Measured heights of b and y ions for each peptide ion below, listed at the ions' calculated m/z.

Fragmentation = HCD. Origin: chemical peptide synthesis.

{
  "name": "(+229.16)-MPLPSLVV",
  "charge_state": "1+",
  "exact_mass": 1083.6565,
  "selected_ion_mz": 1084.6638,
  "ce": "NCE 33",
  "mz_values": [361.211,458.263,514.324,571.348,627.408,668.400,724.460,755.432,868.516,967.585],
  "intensity_values": [830,270,320,1000,30,20,180,210,290,210],
  "assignment": ["b1","b2","y5","b3","y6","b4","y7","b5","b6","b7"]
}

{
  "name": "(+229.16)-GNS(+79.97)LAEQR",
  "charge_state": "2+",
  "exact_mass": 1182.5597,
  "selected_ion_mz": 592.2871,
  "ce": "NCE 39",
  "mz_values": [175.119,287.192,303.178,401.235,432.220,503.257,616.341,752.354,881.397],
  "intensity_values": [520,120,1000,130,80,120,190,60,50],
  "assignment": ["y1","b1","y2","b2","y3","y4","y5","b5","b6"]
}

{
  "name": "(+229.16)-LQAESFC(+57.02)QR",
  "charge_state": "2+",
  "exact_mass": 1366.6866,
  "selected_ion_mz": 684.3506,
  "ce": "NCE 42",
  "mz_values": [175.119,303.178,343.254,463.208,471.313,542.350,610.277,671.393,697.309,758.425,826.351,897.388,905.493,1025.447,1065.524],
  "intensity_values": [1000,250,820,170,940,560,160,970,660,860,160,280,180,330,50],
  "assignment": ["y1","y2","b1","y3","b2","b3","y4","b4","y5","b5","y6","y7","b6","y8","b7"]
}

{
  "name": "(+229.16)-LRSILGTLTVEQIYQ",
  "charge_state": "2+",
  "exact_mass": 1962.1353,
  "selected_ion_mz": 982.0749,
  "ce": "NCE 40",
  "mz_values": [147.076,310.140,343.254,485.816,499.355,542.358,586.387,592.882,642.416,699.471,706.937,770.967,812.556,869.577,970.625,1083.709,1184.756,1283.825,1412.867,1540.926],
  "intensity_values": [540,380,50,280,60,500,40,1000,290,40,630,170,60,40,130,120,190,60,240,60],
  "assignment": ["y1","y2","b1","b7^2","b2","b8^2","b3","b9^2","b10^2","b4","b11^2","b12^2","b5","b6","b7","b8","b9","b10","b11","b12"]
}

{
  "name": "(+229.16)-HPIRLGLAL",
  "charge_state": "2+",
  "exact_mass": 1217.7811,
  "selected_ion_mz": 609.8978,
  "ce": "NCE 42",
  "mz_values": [132.102,203.139,367.229,452.290,464.282,486.329,508.832,544.351,577.366,642.430,755.514,852.567,903.573],
  "intensity_values": [90,110,820,90,30,30,40,60,90,80,30,1000,20],
  "assignment": ["y1","y2","b1","b6^2","b2","y5","b7^2","b8^2","b3","y6","y7","y8","b6"]
}

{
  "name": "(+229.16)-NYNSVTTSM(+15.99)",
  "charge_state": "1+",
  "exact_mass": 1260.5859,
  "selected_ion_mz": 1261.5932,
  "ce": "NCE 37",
  "mz_values": [166.053,253.085,344.213,354.133,507.276,621.319,708.351,807.420,908.468,1009.515,1096.547],
  "intensity_values": [20,50,580,10,390,730,1000,460,310,90,30],
  "assignment": ["y1","y2","b1","y3","b2","b3","b4","b5","b6","b7","b8"]
}

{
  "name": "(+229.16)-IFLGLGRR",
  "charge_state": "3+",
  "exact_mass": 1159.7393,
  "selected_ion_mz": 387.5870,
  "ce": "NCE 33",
  "mz_values": [166.114,175.119,194.624,251.166,279.677,331.220,336.219,343.254,409.753,490.323,493.821,501.326,558.347,603.407,660.428,671.431,773.512,818.500,830.534],
  "intensity_values": [30,1000,120,220,260,30,140,850,390,800,100,40,120,90,310,30,20,40,20],
  "assignment": ["y2^2","y1","y3^2","y4^2","y5^2","y2","y6^2","b1","y7^2","b2","b7^2","y4","y5","b3","b4","y6","b5","y7","b6"]
}

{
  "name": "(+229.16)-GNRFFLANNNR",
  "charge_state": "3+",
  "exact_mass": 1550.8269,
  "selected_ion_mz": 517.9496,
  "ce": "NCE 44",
  "mz_values": [175.119,279.172,287.192,289.162,352.706,401.235,403.205,426.240,482.782,517.248,518.300,575.322,576.307,588.285,632.343,633.329,689.365,701.369,848.437,851.473,964.557,995.506],
  "intensity_values": [989,478,272,130,130,293,185,424,370,380,707,522,109,1000,196,87,207,598,337,33,33,217],
  "assignment": ["y1","b3^2","b1","y2","b4^2","b2","y3","b5^2","b6^2","y4","b7^2","b8^2","y9^2","y5","b9^2","y10^2","b10^2","y6","y7","b5","b6","y8"]
}

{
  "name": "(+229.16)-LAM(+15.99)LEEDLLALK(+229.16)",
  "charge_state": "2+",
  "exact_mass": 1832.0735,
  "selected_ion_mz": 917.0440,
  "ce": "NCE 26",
  "mz_values": [343.254,376.276,414.291,489.360,560.397,561.327,673.481,674.411,786.565,803.453,901.592,932.496,1030.635,1047.523,1159.677,1160.607,1272.761,1273.691,1344.728,1419.797,1457.812,1490.834],
  "intensity_values": [610,1000,340,630,710,260,290,200,880,350,230,230,310,760,320,310,230,490,450,210,410,270],
  "assignment": ["b1","y1","b2","y2","y3","b3","y4","b4","y5","b5","y6","b6","y7","b7","y8","b8","y9","b9","b10","y10","b11","y11"]
}

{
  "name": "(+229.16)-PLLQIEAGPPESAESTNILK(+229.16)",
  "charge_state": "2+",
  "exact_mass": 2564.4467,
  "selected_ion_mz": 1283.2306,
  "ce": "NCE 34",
  "mz_values": [327.223,376.276,440.307,489.360,553.391,602.444,681.450,716.487,757.917,786.428,794.534,817.534,904.567,923.576,994.613,1033.609,1051.635,1104.646,1148.688,1191.678,1320.721,1374.783,1417.774,1461.815,1514.826,1571.848,1642.885,1661.895,1771.927,1885.012],
  "intensity_values": [10,670,490,400,680,140,1000,160,130,20,650,120,220,800,740,110,810,80,30,140,20,40,80,20,340,250,120,20,70,40],
  "assignment": ["b1","y1","b2","y2","b3","y3","b4","y4","y12^2","y13^2","b5","y5","y6","b6","b7","y7","b8","y8","b9","y9","y10","b11","y11","b12","y12","y13","y14","b14","y15","y16"]
}

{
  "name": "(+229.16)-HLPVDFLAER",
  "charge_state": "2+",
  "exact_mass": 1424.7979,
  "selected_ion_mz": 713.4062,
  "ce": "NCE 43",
  "mz_values": [175.119,304.162,367.229,375.199,396.234,480.313,488.283,526.311,577.366,635.351,750.378,791.461,938.530,946.499,1059.583],
  "intensity_values": [580,60,1000,70,160,340,50,20,10,350,20,90,20,80,30],
  "assignment": ["y1","y2","b1","y3","b5^2","b2","y4","b7^2","b3","y5","y6","b5","b6","y8","y9"]
}

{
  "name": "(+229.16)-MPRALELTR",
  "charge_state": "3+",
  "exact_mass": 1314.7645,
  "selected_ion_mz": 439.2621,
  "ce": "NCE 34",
  "mz_values": [175.119,276.167,307.686,316.192,343.204,361.211,389.251,399.747,429.761,458.263,464.268,478.288,518.293,520.810,571.334,614.365,631.377,685.402,702.414,798.486,858.516,927.528,955.568,1040.612],
  "intensity_values": [850,130,380,20,70,660,470,140,10,20,1000,390,630,270,200,20,350,10,450,20,10,70,20,10],
  "assignment": ["y1","y2","b3^2","y5^2","b4^2","b1","y3","b5^2","y7^2","b2","b6^2","y8^2","y4","b7^2","b8^2","b3","y5","b4","y6","b5","y7","b6","y8","b7"]
}

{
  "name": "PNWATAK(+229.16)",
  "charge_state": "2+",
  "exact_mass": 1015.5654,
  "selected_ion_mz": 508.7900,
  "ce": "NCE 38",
  "mz_values": [212.103,376.276,398.182,447.313,469.219,548.361,619.398,805.477,919.520],
  "intensity_values": [960,540,190,460,50,1000,730,360,70],
  "assignment": ["b2","y1","b3","y2","b4","y3","y4","y5","y6"]
}